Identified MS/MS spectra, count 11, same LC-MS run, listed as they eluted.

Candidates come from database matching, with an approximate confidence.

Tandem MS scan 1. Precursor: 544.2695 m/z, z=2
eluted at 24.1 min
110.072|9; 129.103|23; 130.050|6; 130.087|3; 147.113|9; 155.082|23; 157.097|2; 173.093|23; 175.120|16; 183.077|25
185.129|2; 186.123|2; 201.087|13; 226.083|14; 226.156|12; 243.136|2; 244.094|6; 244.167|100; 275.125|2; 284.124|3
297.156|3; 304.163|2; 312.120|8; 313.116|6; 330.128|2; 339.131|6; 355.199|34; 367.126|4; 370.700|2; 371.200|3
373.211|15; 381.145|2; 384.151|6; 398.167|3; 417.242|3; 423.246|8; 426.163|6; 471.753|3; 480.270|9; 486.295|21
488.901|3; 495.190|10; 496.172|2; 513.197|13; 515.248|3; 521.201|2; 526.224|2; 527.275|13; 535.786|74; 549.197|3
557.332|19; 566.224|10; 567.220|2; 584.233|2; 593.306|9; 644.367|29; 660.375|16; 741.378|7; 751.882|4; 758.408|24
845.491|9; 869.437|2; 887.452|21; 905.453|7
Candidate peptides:
1. EAENSALEPK: very high
Formula: C45H74N12O19
Organism: Homo sapiens
Neutral mass: 1086.524 Da
Annotated peaks:
ion	m/z
y1 +K	147.113
y2 +P	244.167
y3 +E	373.211
y4 +L	486.295
y5 +A	557.332
y6 +S	644.367
y7 +N	758.408
y8 +E	887.452
b2 +EA	201.087
b3 +E	330.128
y1-H2O	129.103
y1-NH3	130.087
y2-H2O	226.156
y3-H2O	355.199
y7-NH3	741.378
y7-H2O 2+	370.700
y8-H2O	869.437
b2-H2O	183.077
b3-H2O	312.120
b4-H2O	426.163
b5-H2O	513.197
b6-H2O	584.233
a2	173.093
internal-AL	185.129
internal-EN-H2O	226.083
internal-LE	243.136
internal-EN	244.094

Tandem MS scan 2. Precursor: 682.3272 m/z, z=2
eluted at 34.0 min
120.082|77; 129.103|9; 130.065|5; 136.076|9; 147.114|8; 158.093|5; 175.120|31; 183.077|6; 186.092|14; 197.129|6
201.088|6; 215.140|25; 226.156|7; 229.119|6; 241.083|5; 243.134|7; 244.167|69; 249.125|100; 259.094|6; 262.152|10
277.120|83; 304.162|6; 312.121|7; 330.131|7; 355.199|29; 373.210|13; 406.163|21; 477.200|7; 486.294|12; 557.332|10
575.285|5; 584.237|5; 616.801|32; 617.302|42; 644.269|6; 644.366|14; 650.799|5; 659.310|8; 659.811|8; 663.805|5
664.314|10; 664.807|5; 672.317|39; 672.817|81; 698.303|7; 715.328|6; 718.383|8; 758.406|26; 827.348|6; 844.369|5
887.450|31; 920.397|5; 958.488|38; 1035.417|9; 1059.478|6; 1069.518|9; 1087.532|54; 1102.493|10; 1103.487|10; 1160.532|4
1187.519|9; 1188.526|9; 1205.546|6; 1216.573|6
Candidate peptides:
1. FEEAENSALEPK: very high
Formula: C59H90N14O23
Organism: Homo sapiens
Neutral mass: 1362.640 Da
Annotated peaks:
ion	m/z
y1 +K	147.114
y2 +P	244.167
y3 +E	373.210
y4 +L	486.294
y5 +A	557.332
y6 +S	644.366
y7 +N	758.406
y8 +E	887.450
y9 +A	958.488
y10 +E	1087.532
y11 +E	1216.573
b2 +FE	277.120
b3 +E	406.163
b4 +A	477.200
y1-H2O	129.103
y2-H2O	226.156
y3-H2O	355.199
y10-H2O	1069.518
a2	249.125
internal-EA-H2O	183.077
internal-EA	201.088
internal-LE-CO	215.140
internal-EE-H2O	241.083
internal-LE	243.134
internal-EE	259.094
internal-EEA-H2O	312.121
internal-EEA	330.131
imm. F	120.082

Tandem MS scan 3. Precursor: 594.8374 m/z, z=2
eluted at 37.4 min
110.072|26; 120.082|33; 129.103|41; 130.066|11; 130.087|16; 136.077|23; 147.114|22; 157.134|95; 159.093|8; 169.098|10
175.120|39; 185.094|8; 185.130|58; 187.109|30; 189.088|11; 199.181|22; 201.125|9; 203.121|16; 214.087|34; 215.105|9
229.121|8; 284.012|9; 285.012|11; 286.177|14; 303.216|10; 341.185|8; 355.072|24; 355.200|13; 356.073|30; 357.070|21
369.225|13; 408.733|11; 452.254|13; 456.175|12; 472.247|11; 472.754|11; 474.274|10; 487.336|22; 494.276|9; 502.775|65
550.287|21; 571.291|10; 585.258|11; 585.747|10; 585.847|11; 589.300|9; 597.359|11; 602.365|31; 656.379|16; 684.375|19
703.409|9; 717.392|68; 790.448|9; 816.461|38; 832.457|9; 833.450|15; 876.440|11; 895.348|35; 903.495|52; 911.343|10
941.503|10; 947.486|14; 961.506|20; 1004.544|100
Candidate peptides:
1. AITSVDDAIRK: very high
Formula: C50H89N15O18
Organism: Homo sapiens
Neutral mass: 1187.660 Da
Annotated peaks:
ion	m/z
y1 +K	147.114
y2 +R	303.216
y4 +AI	487.336
y5 +D	602.365
y6 +D	717.392
y7 +V	816.461
y7 2+	408.733
y8 +S	903.495
y8 2+	452.254
y9 +T	1004.544
y9 2+	502.775
b2 +AI	185.130
b3 +T	286.177
y1-H2O	129.103
y1-NH3	130.087
b4-H2O	355.200
a2	157.134
internal-SV-H2O	169.098
internal-SV	187.109
internal-TS	189.088
internal-VD	215.105

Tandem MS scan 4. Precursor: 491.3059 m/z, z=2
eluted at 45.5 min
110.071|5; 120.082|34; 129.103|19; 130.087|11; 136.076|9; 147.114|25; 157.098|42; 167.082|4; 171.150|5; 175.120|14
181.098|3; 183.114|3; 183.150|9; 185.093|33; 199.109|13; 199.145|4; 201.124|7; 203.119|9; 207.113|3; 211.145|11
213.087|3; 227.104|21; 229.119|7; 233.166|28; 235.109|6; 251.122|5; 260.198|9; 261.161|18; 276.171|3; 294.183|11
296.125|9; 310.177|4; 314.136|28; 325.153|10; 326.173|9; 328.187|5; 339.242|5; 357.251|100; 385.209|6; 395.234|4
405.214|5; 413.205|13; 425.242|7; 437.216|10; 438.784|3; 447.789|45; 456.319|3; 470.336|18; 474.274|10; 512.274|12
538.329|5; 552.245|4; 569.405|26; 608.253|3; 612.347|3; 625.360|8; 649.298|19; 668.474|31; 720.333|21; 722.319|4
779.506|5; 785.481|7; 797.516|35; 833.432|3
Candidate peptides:
1. SPEVVIPLK: very high
Formula: C46H80N10O13
Neutral mass: 980.597 Da
Annotated peaks:
ion	m/z
y1 +K	147.114
y2 +L	260.198
y3 +P	357.251
y4 +I	470.336
y5 +V	569.405
y6 +V	668.474
y7 +E	797.516
y8 2+ +P	447.789
b2 +SP	185.093
b3 +E	314.136
b4 +V	413.205
b5 +V	512.274
b6 +I	625.360
y1-H2O	129.103
y1-NH3	130.087
y3-H2O	339.242
y7-H2O	779.506
y8-H2O 2+	438.784
b2-H2O	167.082
b3-H2O	296.125
a2	157.098
a4	385.209
internal-VV-CO	171.150
internal-IP-CO	183.150
internal-PE-CO	199.109
internal-VV	199.145
internal-EV-CO	201.124
internal-IP	211.145
internal-PE	227.104
internal-EV	229.119
internal-EVV-H2O	310.177
internal-PEV	326.173
internal-EVV	328.187
internal-PEVV	425.242
internal-PEVVI	538.329

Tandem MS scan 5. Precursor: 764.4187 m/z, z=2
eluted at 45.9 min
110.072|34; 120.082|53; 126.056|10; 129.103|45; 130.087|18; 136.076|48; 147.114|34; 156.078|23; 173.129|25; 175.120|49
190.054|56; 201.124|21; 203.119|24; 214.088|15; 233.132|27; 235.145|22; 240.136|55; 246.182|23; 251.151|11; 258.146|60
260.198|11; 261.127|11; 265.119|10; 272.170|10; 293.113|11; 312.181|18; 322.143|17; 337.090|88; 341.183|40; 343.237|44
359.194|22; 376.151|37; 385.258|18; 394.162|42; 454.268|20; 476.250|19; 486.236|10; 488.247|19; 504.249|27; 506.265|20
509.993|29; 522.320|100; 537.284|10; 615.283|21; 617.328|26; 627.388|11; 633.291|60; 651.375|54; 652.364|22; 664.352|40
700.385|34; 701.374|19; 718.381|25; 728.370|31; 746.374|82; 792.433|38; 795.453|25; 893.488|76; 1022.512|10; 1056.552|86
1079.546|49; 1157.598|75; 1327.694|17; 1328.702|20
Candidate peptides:
1. ISGLTYEIEPIRH: very high
Formula: C69H110N18O21
Organism: Homo sapiens
Neutral mass: 1526.823 Da
Annotated peaks:
ion	m/z
y1 +H	156.078
y2 +R	312.181
y4 +PI	522.320
y7 +EIE	893.488
y8 +Y	1056.552
y9 +T	1157.598
y11 +GL	1327.694
y11 2+	664.352
b2 +IS	201.124
b3 +G	258.146
b3-H2O	240.136
b5-H2O	454.268
b6-H2O	617.328
b7-H2O	746.374
a2	173.129
internal-SGLT	359.194
internal-TYE-H2O	376.151
internal-TYE	394.162
imm. H	110.072
imm. Y	136.076
y11 iso1	1328.702

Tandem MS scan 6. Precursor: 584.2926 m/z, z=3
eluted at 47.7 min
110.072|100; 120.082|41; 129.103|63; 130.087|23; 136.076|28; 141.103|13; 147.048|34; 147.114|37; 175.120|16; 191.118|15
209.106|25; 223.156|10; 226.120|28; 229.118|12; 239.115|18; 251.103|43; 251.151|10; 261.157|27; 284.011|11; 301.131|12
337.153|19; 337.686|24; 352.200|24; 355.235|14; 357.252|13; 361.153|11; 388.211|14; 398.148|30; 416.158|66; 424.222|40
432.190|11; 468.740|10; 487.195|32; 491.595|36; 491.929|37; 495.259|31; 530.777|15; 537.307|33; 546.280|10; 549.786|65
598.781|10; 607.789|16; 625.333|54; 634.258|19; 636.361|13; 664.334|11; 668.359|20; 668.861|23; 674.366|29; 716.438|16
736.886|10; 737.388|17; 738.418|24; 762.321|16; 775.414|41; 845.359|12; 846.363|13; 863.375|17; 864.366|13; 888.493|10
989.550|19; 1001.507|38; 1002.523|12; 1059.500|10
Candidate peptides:
1. DYHAFQTLTHIYNK: very high
Formula: C81H115N21O23
Organism: Homo sapiens
Neutral mass: 1749.856 Da
Annotated peaks:
ion	m/z
y1 +K	147.114
y2 +N	261.157
y3 +Y	424.222
y4 +I	537.307
y5 +H	674.366
y5 2+	337.686
y6 +T	775.414
y6 2+	388.211
y7 +L	888.493
y8 +T	989.550
y11 2+ +AFQ	668.359
y12 2+ +H	736.886
y12 3+	491.595
b3 +DYH	416.158
b4 +A	487.195
b5 +F	634.258
b6 +Q	762.321
b7 +T	863.375
b7 2+	432.190
b10 2+ +LTH	607.789
b11 2+ +I	664.334
y1-H2O	129.103
y1-NH3	130.087
b3-H2O	398.148
b7-H2O	845.359
b9-H2O	1059.500
b10-H2O 2+	598.781
a2	251.103
internal-HA	209.106
internal-HI-CO	223.156
internal-TH	239.115
internal-HI	251.151
internal-YH	301.131
internal-LTH	352.200
imm. H	110.072
imm. F	120.082
imm. Y	136.076
y12 3+ iso1	491.929
y11 2+ iso1	668.861
y12 2+ iso1	737.388
b7-H2O iso1	846.363

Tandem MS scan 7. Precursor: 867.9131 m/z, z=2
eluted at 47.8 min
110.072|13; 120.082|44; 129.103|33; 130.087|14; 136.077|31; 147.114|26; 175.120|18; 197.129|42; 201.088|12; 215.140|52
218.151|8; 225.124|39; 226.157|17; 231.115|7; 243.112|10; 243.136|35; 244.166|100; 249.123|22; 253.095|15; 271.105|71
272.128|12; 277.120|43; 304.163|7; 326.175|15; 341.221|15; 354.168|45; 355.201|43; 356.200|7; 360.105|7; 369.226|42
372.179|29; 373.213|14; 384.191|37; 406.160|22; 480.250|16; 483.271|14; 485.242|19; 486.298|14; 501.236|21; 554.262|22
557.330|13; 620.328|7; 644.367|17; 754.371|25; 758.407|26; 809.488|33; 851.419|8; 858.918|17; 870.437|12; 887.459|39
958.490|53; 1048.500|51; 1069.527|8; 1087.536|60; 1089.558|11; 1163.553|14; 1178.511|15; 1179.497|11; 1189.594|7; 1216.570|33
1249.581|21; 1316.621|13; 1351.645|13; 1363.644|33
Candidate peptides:
1. Q[Deamidated]LEFEEAENSALEPK: very high
Formula: C75H115N17O30
Organism: Homo sapiens
Neutral mass: 1733.812 Da
Annotated peaks:
ion	m/z
y1 +K	147.114
y2 +P	244.166
y3 +E	373.213
y4 +L	486.298
y5 +A	557.330
y6 +S	644.367
y7 +N	758.407
y8 +E	887.459
y9 +A	958.490
y10 +E	1087.536
y11 +E	1216.570
y12 +F	1363.644
b2 +Q[Deamidated]L	243.136
b3 +E	372.179
b10	1178.511
y1-H2O	129.103
y1-NH3	130.087
y2-H2O	226.157
y3-H2O	355.201
y8-NH3	870.437
y10-H2O	1069.527
b2-H2O	225.124
b3-H2O	354.168
b4-H2O	501.236
a2	215.140
precursor-H2O 2+	858.918
internal-EA	201.088
internal-EF-CO	249.123
internal-EF	277.120
imm. F	120.082

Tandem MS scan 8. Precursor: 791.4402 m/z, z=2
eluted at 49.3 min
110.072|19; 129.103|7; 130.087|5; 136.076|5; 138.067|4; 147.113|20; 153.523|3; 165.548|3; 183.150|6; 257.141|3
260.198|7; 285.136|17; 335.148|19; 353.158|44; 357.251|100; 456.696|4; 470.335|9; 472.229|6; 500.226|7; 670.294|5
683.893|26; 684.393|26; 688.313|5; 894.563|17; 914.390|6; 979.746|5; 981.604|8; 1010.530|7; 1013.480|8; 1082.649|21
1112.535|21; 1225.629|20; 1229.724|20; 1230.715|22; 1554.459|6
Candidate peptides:
1. SQHFTSPEVVIPLK: very high
Formula: C73H116N18O21
Organism: Homo sapiens
Neutral mass: 1580.866 Da
Annotated peaks:
ion	m/z
y1 +K	147.113
y2 +L	260.198
y3 +P	357.251
y4 +I	470.335
y8	894.563
y9 +S	981.604
y10 +T	1082.649
y11 +F	1229.724
y12 2+ +H	683.893
b3 +SQH	353.158
b4 +F	500.226
b6 +TS	688.313
b9 +PEV	1013.480
b10 +V	1112.535
b11 +I	1225.629
y1-H2O	129.103
y1-NH3	130.087
b3-H2O	335.148
b6-H2O	670.294
a4	472.229
internal-HF-CO	257.141
internal-HF	285.136
imm. H	110.072
y12 2+ iso1	684.393

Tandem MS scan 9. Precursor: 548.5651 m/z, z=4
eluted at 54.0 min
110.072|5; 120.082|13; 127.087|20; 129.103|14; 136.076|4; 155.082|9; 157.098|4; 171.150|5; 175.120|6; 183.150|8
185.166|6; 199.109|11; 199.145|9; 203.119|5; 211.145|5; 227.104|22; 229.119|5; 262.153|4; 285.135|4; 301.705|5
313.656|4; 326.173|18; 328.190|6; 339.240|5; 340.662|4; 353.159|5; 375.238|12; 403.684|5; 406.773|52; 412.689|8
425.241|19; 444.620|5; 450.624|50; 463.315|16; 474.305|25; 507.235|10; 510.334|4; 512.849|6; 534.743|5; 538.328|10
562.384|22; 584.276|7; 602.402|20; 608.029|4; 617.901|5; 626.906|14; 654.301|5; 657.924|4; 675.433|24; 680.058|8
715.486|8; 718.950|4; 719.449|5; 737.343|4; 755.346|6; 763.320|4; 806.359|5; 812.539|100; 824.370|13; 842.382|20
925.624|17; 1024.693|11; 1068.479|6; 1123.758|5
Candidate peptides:
1. GPSQHFTSPEVVIPLKVISR: very high
Formula: C100H163N27O28
Organism: Homo sapiens
Neutral mass: 2190.231 Da
Annotated peaks:
ion	m/z
y1 +R	175.120
y2 +S	262.153
y3 +I	375.238
y4 +V	474.305
y5 +K	602.402
y5 2+	301.705
y6 +L	715.486
y7 +P	812.539
y7 2+	406.773
y8 +I	925.624
y8 2+	463.315
y9 +V	1024.693
y9 2+	512.849
y10 +V	1123.758
y10 2+	562.384
y11 2+ +E	626.906
y12 2+ +P	675.433
y12 3+	450.624
y13 2+ +S	718.950
y16 3+ +HFT	608.029
b2 +GP	155.082
b5 +SQH	507.235
b6 +F	654.301
b7 +T	755.346
b8 +S	842.382
b10 +PE	1068.479
b10 2+	534.743
b11 2+ +V	584.276
y11-H2O 2+	617.901
b7-H2O	737.343
b8-H2O	824.370
b8-H2O 2+	412.689
a2	127.087
internal-VV-CO	171.150
internal-IP-CO	183.150
internal-PE-CO	199.109
internal-VV	199.145
internal-IP	211.145
internal-PE	227.104
internal-EV	229.119
internal-HF	285.135
internal-PEV	326.173
internal-EVV	328.190
internal-PLK	339.240
internal-SQH	353.159
internal-PEVV	425.241
internal-PEVVI	538.328
imm. H	110.072
imm. F	120.082
y13 2+ iso1	719.449

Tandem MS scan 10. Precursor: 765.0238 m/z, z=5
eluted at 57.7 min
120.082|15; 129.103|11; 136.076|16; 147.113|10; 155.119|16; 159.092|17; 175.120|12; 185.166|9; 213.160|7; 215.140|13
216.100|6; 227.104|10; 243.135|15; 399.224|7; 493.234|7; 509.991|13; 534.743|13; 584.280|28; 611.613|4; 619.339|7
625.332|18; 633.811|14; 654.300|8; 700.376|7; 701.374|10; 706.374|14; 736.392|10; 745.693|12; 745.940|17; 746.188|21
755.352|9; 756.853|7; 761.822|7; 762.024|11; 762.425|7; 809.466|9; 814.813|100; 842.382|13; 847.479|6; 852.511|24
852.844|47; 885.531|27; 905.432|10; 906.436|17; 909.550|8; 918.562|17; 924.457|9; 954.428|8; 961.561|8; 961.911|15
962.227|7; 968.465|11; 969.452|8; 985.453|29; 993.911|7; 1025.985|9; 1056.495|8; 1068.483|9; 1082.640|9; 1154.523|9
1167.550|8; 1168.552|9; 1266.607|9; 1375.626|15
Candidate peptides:
1. GPSQHFTSPEVVIPLKVISRGRSAKAPGWLSYSLR: high
Formula: C174H278N50O47
Organism: Homo sapiens
Neutral mass: 3820.083 Da
Annotated peaks:
ion	m/z
y1 +R	175.120
y5	625.332
y22 3+	814.813
y23 3+ +I	852.511
y24 3+ +V	885.531
y25 3+ +V	918.562
y26 3+ +E	961.561
y27 3+ +P	993.911
b6	654.300
b7 +T	755.352
b8 +S	842.382
b10 +PE	1068.483
b10 2+	534.743
b11 +V	1167.550
b11 2+	584.280
b12 +V	1266.607
b12 2+	633.811
internal-VI-CO	185.166
internal-VI	213.160
internal-SQ	216.100
internal-PE	227.104
imm. F	120.082
imm. Y	136.076
imm. W	159.092
y23 3+ iso1	852.844
b11 iso1	1168.552

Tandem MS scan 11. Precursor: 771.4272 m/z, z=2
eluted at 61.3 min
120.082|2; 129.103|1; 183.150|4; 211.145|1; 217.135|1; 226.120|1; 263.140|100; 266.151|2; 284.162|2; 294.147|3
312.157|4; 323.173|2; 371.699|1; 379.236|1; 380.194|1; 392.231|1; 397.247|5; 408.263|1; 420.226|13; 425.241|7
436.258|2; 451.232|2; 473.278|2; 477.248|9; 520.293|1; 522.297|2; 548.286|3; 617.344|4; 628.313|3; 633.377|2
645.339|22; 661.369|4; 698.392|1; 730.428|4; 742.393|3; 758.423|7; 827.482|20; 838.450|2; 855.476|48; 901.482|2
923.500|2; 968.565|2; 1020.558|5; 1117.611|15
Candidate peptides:
1. [Gln->pyro-Glu]-QSILPPPQGPAPIPF: very high
Formula: C75H112N16O19
Organism: Homo sapiens
Neutral mass: 1540.840 Da
Annotated peaks:
ion	m/z
y2 +PF	263.140
y4 +PI	473.278
y7 +GPA	698.392
y9 +PQ	923.500
y10 +P	1020.558
y11 +P	1117.611
b3 +[Gln->pyro-Glu]-QSI	312.157
b4 +L	425.241
b5 +P	522.297
b9	901.482
b3-H2O	294.147
a3	284.162
a4	397.247
internal-LP-CO	183.150
internal-LP	211.145
internal-PQ	226.120
internal-PAP	266.151
internal-PPQ	323.173
internal-PAPI	379.236
internal-PPQG	380.194
internal-PPPQ	420.226
internal-PQGPA	451.232
internal-PPPQG	477.248
internal-PPQGPA	548.286
imm. F	120.082

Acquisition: Biological source: Homo sapiens. These are HCD spectra.